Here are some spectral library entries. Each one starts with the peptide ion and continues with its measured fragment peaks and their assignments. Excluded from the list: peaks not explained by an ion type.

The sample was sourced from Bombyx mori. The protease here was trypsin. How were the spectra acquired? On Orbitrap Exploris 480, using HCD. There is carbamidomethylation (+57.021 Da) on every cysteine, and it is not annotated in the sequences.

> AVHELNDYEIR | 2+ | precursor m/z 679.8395
143.1184 194 a2
175.1193 440 y1
288.2036 340 y2
290.1617 249 b3-H2O
308.1725 445 b3
437.2152 180 b4
580.3134 441 y4
594.7877 902 y9 2+
809.3802 365 y6
922.4666 902 y7
1051.5084 999 y8
1188.5675 210 y9
Probability: 99%

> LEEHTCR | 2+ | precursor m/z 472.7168
102.0554 246 immonium E
110.0715 500 immonium H
112.0872 99 immonium R-NH3
158.0933 72 y1-NH3
175.1195 372 y1
215.1394 787 a2
221.1038 110 internal HT-H2O
239.1124 58 internal HT
243.1342 428 b2
249.0996 103 internal EH-H2O
267.1084 149 internal EH
278.1266 192 y4-H2O 2+
287.1325 657 y4 2+
335.1479 199 y2
342.6465 503 y5-H2O 2+
351.6555 222 y5 2+
396.1535 63 internal EEH
407.1704 606 y6-H2O 2+
416.1758 228 y6 2+
418.1867 60 y3-H2O
436.1982 740 y3
463.7159 106 precursor-H2O 2+
464.2156 120 precursor-H2O 2+ isotope
509.2328 58 b4
555.2518 74 y4-H2O
573.2585 706 y4
684.2878 162 y5-H2O
685.2775 70 y5-NH3
702.3001 999 y5
813.3300 101 y6-H2O
831.3420 501 y6
Probability: 90%
Runners-up: IEEHTCR, 5%

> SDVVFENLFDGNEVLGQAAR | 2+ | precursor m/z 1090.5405
175.1194 233 y1
203.0670 112 b2
219.1494 76 internal VF-CO
244.0933 91 internal EN
246.1567 128 y2
247.1443 76 internal VF
274.1416 72 a3
277.1186 146 internal FE
302.1355 934 b3
317.1945 213 y3
373.2097 89 a4
391.1622 173 internal FEN
401.2045 354 b4
445.2538 83 y4
502.2749 538 y5
504.2444 90 internal FENL
520.2796 63 a5
530.2589 67 b5-H2O
548.2734 104 b5
615.3631 365 y6
677.3151 100 b6
714.4287 198 y7
774.3344 88 b7-NH3
791.3600 56 b7
843.4755 135 y8
887.4169 65 b8-NH3
904.4431 146 b8
957.5208 90 y9
1014.5365 719 y10
1129.5623 646 y11
1259.6096 73 y12-NH3
1260.6112 102 y12-NH3 isotope
1276.6316 999 y12
1389.7181 322 y13
1486.7346 80 y14-NH3
1503.7582 445 y14
1632.8083 314 y15
1779.8855 326 y16
Probability: 99%

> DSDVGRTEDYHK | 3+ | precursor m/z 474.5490
175.0719 999 a2
185.0570 324 b2-H2O
203.0667 364 b2
266.1613 122 y2-H2O
284.1725 192 y2
300.0834 211 b3-H2O
318.0952 152 b3
447.2354 224 y3
494.2405 124 y8-H2O 2+
503.2427 518 y8 2+
543.7719 173 y9-H2O 2+
552.7772 471 y9 2+
601.2815 155 y10-H2O 2+
610.2928 409 y10 2+
653.8060 111 y11 2+
860.3784 111 b8
Probability: 99%

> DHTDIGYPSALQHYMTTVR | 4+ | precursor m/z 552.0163
175.1196 420 y1
238.1187 181 internal PSA-H2O
253.0935 544 b2
256.1289 277 internal PSA
354.1406 190 b3
369.2155 102 internal PSAL
451.1564 141 b4-H2O
454.2296 220 y7 2+
468.5766 202 y12 3+
469.1690 495 b4
476.2835 187 y4
509.2539 102 y8-H2O 2+
509.7452 126 y8-NH3 2+
574.7980 133 y9 2+
607.3254 432 y5
610.3159 225 y10 2+
621.2624 200 b6-H2O
639.2746 999 b6
653.8344 392 y11 2+
702.3589 434 y12 2+
770.3893 677 y6
774.3395 124 a7
802.3416 144 b7
907.4473 725 y7
1035.5045 418 y8
Probability: 99%